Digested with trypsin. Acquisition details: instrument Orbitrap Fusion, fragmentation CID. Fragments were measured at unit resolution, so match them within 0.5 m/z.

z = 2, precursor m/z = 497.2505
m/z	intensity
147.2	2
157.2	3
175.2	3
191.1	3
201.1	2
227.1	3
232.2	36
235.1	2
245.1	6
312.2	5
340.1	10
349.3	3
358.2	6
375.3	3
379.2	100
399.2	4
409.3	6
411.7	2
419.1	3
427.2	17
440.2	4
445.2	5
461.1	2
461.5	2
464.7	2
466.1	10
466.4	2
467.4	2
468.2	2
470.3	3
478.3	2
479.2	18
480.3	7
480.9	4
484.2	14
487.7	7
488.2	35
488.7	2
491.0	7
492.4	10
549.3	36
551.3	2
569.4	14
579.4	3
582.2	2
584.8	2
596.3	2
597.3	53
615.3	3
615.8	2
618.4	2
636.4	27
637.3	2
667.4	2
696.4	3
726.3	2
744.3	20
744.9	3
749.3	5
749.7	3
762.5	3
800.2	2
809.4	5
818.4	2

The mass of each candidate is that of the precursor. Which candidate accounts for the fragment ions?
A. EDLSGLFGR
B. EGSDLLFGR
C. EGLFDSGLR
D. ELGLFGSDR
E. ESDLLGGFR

A
Ion matches (b and y): 13 for A, 6 for B, 1 for C, 1 for D and 5 for E.

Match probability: 99%
Peak identities:
| m/z | ion |
|---|---|
| 379.2 | y3 |
| 597.3 | b6-H2O |
| 232.2 | y2 |
| 549.3 | y5 |
| 488.2 | p-H2O++ |
| 636.4 | y6 |
| 744.3 | b7-H2O |
| 427.2 | b4-H2O |
| 484.2 | b5-H2O |
| 492.4 | y4 |
| 340.1 | b3-H2O |
| 358.2 | b3 |
| 245.1 | b2 |
| 445.2 | b4 |
| 175.2 | y1 |
| 227.1 | b2-H2O |
| 615.3 | b6 |
| 762.5 | b7 |
| 157.2 | y1-H2O |
| 618.4 | y6-H2O |
| 637.3 | y6 iso1 |